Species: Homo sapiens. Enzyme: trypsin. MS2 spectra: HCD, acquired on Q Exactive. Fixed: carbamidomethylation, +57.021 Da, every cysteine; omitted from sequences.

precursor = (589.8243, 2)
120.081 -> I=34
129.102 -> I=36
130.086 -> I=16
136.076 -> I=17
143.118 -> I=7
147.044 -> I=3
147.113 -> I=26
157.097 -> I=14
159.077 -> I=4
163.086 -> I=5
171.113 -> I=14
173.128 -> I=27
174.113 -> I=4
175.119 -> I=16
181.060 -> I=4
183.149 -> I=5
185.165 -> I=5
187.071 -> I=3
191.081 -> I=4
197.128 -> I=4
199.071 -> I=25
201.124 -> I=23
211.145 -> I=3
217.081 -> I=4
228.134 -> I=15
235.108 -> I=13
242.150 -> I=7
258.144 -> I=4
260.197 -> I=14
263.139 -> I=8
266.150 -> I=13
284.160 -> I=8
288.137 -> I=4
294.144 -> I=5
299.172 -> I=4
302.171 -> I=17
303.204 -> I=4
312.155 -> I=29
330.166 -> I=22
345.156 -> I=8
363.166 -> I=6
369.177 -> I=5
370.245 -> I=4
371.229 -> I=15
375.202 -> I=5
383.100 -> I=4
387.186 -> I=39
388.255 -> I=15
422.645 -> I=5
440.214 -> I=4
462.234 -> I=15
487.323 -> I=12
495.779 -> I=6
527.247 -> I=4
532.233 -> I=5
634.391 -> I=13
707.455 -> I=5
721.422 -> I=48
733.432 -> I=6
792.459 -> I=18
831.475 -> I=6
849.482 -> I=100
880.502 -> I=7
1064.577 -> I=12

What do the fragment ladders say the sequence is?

The neutral mass calculated from the precursor m/z 589.8243 and charge 2+ is 1177.634 Da.

The y series goes from the C-terminus, and its starting value is water plus a proton (19.018):
y1 147.113: +128.095 = K
y2 260.197: +113.084 = L/I
y3 388.255: +128.058 = Q
y4 487.323: +99.068 = V
y5 634.391: +147.068 = F
y6 721.422: +87.031 = S
y7 792.459: +71.037 = A
y8 849.482: +57.023 = G
MH+ - last y ion: 329.16 = a gap, not read here

b ladder, read from the N-terminal end, beginning with a proton (1.007):
b2 217.081: +216.074 = a gap that fits D + T, or E + S (order open)
b3 330.166: +113.085 = L/I
b4 387.186: +57.020 = G

Putting the steps together: [gap 216.074]LGASFVQLK. This is not a full sequence. L = Leu or Ile.

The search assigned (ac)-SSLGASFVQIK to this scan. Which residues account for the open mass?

216.074 Da is (ac)-SS, whose residues add up to 216.075.
Whole peptide: calculated 1177.634 Da, measured 1177.634.

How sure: very strong
Ion assignments:
mz,ion
120.081,immonium F
129.102,y1-H2O
130.086,y1-NH3
143.118,LG-CO internal
147.113,y1
159.077,AS internal
171.113,LG internal
173.128,SL-CO internal
199.071,b2-H2O
201.124,SL internal
217.081,b2
228.134,VQ internal
235.108,SF internal
242.150,QI internal
258.144,SLG internal
260.197,y2
302.171,a3
312.155,b3-H2O
330.166,b3
363.166,GASF internal
369.177,b4-H2O
370.245,y3-H2O
371.229,y3-NH3
375.202,FVQ internal
387.186,b4
388.255,y3
440.214,b5-H2O
462.234,SFVQ internal
487.323,y4
527.247,b6-H2O
634.391,y5
721.422,y6
792.459,y7
831.475,y8-H2O
849.482,y8